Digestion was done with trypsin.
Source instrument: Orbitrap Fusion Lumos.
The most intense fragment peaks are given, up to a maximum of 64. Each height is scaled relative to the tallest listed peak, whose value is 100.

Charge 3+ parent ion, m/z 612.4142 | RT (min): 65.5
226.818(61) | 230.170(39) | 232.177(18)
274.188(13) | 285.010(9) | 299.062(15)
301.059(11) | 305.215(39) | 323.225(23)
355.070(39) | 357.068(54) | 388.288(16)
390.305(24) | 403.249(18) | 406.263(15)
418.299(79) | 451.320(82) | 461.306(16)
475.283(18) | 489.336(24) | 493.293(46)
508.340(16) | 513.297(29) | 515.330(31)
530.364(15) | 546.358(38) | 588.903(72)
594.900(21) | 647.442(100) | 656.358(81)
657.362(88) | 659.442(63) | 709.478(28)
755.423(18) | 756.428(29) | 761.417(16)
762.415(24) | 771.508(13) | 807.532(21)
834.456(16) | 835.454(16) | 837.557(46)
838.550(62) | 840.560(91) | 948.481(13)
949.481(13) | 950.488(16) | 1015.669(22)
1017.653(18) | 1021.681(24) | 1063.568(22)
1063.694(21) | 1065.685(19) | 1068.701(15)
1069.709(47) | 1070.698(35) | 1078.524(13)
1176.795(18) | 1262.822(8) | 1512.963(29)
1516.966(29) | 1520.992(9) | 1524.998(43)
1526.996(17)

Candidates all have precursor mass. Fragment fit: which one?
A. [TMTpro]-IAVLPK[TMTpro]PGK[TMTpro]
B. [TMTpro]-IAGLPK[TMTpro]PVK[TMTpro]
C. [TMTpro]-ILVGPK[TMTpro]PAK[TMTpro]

Option B: [TMTpro]-IAGLPK[TMTpro]PVK[TMTpro]. b and y ions matched in the spectrum: 5 for A, 10 for B and 3 for C.

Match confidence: 0.99
Identified fragments: {"647.442": "y3", "451.320": "y1", "418.299": "b1", "588.903": "y5(2+)", "659.442": "b4", "305.215": "intact tag", "546.358": "b3", "709.478": "y8(2+)", "489.336": "b2", "390.305": "a1", "594.900": "b6(2+)", "1176.795": "y5"}